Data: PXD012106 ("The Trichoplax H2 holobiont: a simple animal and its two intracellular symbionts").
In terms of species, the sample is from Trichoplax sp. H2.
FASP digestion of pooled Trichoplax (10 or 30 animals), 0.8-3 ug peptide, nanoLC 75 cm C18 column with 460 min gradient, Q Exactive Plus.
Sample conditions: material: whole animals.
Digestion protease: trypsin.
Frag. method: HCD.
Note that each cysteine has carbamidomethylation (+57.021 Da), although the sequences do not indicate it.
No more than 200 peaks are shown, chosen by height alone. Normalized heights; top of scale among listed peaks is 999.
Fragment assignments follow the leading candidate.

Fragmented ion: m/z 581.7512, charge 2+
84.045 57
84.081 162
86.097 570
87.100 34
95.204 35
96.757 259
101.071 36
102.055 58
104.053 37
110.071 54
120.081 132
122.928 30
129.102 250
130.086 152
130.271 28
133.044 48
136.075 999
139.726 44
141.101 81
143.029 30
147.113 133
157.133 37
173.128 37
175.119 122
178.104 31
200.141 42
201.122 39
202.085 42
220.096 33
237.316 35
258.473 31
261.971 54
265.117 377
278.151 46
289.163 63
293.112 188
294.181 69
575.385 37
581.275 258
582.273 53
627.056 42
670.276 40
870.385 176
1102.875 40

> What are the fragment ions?
84.05 = Imm-E-H2O; 84.08 = Imm-K-NH3; 86.10 = Imm-L/I; 87.10 = Imm-L/I M+1; 102.06 = Imm-E; 104.05 = Imm-M; 129.10 = y1-H2O; 130.09 = y1-NH3; 133.04 = Imm-C(cam); 136.08 = Imm-Y; 147.11 = y1; 173.13 = SL-CO internal; 201.12 = SL internal; 265.12 = a2; 278.15 = y2; 293.11 = b2; 670.28 = y5; 870.39 = y7

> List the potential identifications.
- YESLCTMMK 0.98